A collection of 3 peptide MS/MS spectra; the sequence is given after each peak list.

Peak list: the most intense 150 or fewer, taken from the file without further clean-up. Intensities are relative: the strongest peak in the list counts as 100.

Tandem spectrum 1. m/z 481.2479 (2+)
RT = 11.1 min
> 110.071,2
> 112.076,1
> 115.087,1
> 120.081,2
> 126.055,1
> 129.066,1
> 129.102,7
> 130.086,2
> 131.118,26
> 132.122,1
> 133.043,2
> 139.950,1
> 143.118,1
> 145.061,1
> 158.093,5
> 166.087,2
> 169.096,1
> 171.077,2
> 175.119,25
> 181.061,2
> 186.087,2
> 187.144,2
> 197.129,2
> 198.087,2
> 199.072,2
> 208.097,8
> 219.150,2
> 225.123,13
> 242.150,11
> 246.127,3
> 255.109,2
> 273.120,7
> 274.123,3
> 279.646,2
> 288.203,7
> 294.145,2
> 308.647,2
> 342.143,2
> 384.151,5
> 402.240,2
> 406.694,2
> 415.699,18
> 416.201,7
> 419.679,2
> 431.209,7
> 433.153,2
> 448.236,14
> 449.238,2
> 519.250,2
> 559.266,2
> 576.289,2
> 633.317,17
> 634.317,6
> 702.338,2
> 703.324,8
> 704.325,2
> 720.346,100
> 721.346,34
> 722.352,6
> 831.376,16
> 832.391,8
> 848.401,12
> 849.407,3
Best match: IQSGQC(cam)LR 99%
Calculated monoisotopic mass: 960.4811 Da
Explained intensity: 78%
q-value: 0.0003
Protein match: WD40 repeat-containing protein SMU1 (SMU1, Q2TAY7)
Residues: 293-300
Fragment ions:
ion	m/z
y1	175.119
y2	288.203
y3	448.236
y4	576.289
y5	633.317
y6	720.346
y7	848.401
b2	242.150
y1-NH3	158.093
y3-NH3	431.209
y4-NH3	559.266
y5-NH3^2	308.647
y6-H2O	702.338
y6-NH3	703.324
y7-NH3	831.376
y7-H2O^2	415.699
b2-NH3	225.123
internal SG	145.061
internal GQ	186.087
internal C(cam)L-CO	246.127
internal QSG-H2O	255.109
internal QSG	273.120
internal C(cam)L	274.123
internal SGQC(cam)	433.153
imm. C(cam)	133.043
y7-H2O^2 M+1	416.201
y3 M+1	449.238
y5 M+1	634.317
y6-NH3 M+1	704.325
y6 M+1	721.346
y6 M+2	722.352
y7 M+1	849.407

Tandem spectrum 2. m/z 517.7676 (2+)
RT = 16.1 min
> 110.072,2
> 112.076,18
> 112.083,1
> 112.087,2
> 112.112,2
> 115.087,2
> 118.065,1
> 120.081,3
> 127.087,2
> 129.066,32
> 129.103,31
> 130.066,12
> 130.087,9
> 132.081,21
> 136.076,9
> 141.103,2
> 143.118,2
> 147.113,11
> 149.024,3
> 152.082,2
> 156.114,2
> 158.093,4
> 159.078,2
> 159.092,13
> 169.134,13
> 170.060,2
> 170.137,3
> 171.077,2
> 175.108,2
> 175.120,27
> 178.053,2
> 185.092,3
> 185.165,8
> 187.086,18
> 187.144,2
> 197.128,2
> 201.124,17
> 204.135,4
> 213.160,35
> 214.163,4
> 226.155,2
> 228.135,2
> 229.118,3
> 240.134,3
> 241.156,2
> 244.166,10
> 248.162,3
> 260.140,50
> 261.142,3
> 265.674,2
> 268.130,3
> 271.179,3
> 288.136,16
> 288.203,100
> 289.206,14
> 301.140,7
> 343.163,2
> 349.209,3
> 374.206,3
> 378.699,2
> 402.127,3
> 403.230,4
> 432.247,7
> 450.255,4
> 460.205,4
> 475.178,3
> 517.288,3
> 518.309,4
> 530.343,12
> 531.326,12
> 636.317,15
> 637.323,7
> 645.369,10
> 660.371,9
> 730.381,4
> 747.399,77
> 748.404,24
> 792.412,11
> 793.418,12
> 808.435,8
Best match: TWSEKDLR 99%
Calculated monoisotopic mass: 1033.5193 Da
Explained intensity: 49%
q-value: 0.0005
Protein match: CUGBP Elav-like family member 1 (CELF1, Q92879)
Residues: 26-33
Fragment ions:
ion	m/z
y1	175.120
y2	288.203
y3	403.230
y4	531.326
y5	660.371
y6	747.399
y6^2	374.206
b2	288.136
y1-NH3	158.093
y2-NH3	271.179
y6-NH3	730.381
a2	260.140
internal DL-CO	201.124
internal DL	229.118
internal SEKD	460.205
imm. R-NH3	112.087
imm. W	159.092
a2 M+1	261.142
y2 M+1	289.206
y6 M+1	748.404

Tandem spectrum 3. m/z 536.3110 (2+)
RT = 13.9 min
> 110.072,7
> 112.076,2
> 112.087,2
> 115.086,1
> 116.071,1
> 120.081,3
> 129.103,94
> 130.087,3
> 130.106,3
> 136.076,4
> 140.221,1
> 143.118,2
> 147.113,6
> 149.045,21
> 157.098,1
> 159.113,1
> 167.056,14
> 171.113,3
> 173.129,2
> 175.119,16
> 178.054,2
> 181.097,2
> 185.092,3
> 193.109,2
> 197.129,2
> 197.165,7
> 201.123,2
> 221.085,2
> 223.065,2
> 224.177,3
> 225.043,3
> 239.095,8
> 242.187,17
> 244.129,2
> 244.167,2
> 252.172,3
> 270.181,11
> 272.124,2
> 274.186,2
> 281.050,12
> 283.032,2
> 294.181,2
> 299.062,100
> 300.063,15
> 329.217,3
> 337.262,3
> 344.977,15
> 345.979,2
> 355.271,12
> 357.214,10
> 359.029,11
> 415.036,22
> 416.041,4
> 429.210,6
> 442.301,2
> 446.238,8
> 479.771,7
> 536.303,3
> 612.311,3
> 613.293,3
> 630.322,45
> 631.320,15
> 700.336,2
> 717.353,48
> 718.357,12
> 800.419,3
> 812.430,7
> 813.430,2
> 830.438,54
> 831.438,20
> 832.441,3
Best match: LKLSPSPSSR 99%
Calculated monoisotopic mass: 1070.6084 Da
Explained intensity: 42%
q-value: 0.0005
Fragment ions:
ion	m/z
y1	175.119
y4	446.238
y6	630.322
y7	717.353
y8	830.438
y9^2	479.771
b2	242.187
b3	355.271
b4	442.301
b5^2	270.181
y4-NH3	429.210
y6-H2O	612.311
y6-NH3	613.293
y8-H2O	812.430
b2-H2O	224.177
b3-H2O	337.262
internal SPS	272.124
internal KLS	329.217
imm. R-NH3	112.087
y6 M+1	631.320
y7 M+1	718.357
y8-H2O M+1	813.430
y8 M+1	831.438
y8 M+2	832.441

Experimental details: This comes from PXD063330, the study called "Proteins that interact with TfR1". organism=Homo sapiens. The study investigates noncanonical nuclear functions of transferrin receptor 1 (TfR1), including its interaction with p53 and regulation of nucleotide excision repair genes. To find TfR1 interaction partners, cells stably expressing Flag-tagged TfR1 were subjected to anti-Flag immunoprecipitation, and co-precipitated proteins were identified by LC-MS/MS. Anti-Flag immunoprecipitation from Flag-TfR1 stably transfected cells; proteins separated on silver-stained gel, excised, destained, reduced (DTT), alkylated (iodoacetamide), trypsin digested overnight; nanoLC-MS/MS on Q Exactive. Sample conditions: material: cell lysate immunoprecipitate; genotype: stable Flag-TfR1 expression; treatment: anti-Flag pull-down (bait Flag-TfR1); extract: anti-Flag immunoprecipitation, gel-excised tryptic digest. Proteins were proteolysed with trypsin. MS2 spectra: HCD, acquired on Q Exactive.